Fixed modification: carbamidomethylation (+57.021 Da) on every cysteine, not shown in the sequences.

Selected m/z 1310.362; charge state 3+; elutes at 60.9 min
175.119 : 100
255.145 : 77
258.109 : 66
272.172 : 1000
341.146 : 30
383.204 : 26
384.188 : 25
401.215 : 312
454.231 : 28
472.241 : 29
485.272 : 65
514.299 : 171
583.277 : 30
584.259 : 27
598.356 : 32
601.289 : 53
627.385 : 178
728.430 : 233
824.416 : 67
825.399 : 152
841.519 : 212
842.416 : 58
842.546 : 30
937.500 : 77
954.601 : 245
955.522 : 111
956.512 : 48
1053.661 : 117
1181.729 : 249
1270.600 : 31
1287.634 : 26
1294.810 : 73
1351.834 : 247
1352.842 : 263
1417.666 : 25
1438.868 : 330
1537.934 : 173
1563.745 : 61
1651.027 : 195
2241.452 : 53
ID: QETIEQLLSNMFEGEQSQSVIVSGIQVLLTLLEPR (secure, 99%)
Mods: none | Calculated monoisotopic mass: 3928.0503 Da | Bond coverage: 21 of 34 | Protein match: Serine/threonine-protein phosphatase 6 regulatory subunit 1 (PPP6R1, Q9UPN7) | Location: 245-279 | Organism: Homo sapiens | Observed mass: 3928.064 Da | Residues whose order the peaks leave open: Q1-E2, T3-I4, Q6-L8, S9-M11, F12-E13, G14-V20
Fragment ions:
y1 175.119
y2 272.172
y3 401.215
y4 514.299
y5 627.385
y6 728.430
y7 841.519
y8 954.601
y9 1053.661
y10 1181.729
y11 1294.810
y12 1351.834
y13 1438.868
y14 1537.934
y15 1651.027
b2 258.109
b4 472.241
b5 601.289
b8 955.522
b11 1287.634
b13 1563.745
y2-NH3 255.145
y3-H2O 383.204
y3-NH3 384.188
b3-H2O 341.146
b4-H2O 454.231
b5-H2O 583.277
b5-NH3 584.259
b7-H2O 824.416
b7-NH3 825.399
b8-H2O 937.500
b11-NH3 1270.600
b12-NH3 1417.666
y12 isotope 1352.842

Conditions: organism=Homo sapiens. The enzyme used for digestion was trypsin. Fragmented by HCD.